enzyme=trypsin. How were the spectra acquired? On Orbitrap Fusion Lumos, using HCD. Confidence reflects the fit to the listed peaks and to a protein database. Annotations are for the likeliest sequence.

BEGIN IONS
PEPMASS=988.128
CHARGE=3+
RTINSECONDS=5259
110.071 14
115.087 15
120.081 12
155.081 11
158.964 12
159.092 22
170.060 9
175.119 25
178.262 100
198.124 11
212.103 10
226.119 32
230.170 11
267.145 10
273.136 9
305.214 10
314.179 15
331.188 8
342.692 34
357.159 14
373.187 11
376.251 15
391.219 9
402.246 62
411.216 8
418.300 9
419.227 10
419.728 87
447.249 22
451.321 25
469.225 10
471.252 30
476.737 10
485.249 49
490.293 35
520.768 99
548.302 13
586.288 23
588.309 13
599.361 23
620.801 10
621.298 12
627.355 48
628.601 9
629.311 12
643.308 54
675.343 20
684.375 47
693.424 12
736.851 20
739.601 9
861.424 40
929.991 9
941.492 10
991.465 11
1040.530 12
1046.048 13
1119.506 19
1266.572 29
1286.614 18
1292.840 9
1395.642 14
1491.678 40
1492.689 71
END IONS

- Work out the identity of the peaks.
    110.071 imm. H
  120.081 imm. F
  155.081 GP internal
  159.092 imm. W
  175.119 y1
  198.124 PQ-CO internal
  212.103 GPG internal
  226.119 PQ internal
  305.214 tag ion
  314.179 b3++
  342.692 b4++
  357.159 PGMA internal
  373.187 PQF internal
  376.251 b1
  391.219 b5++
  402.246 y3
  411.216 b6-NH3++
  419.728 b6++
  476.737 b7-NH3++
  485.249 b7++
  490.293 b2
  520.768 b8++
  586.288 b9++
  588.309 y5
  599.361 a3
  627.355 b3
  643.308 b10++
  675.343 y6
  684.375 b4
  861.424 y7
  1040.530 b8
  1119.506 y9
  1266.572 y10
  1491.678 y12
  1492.689 y12 isotope

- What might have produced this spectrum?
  {"(tmtpro)-ANHGPGMAMNWPQFEEWSADLNR": "99%"}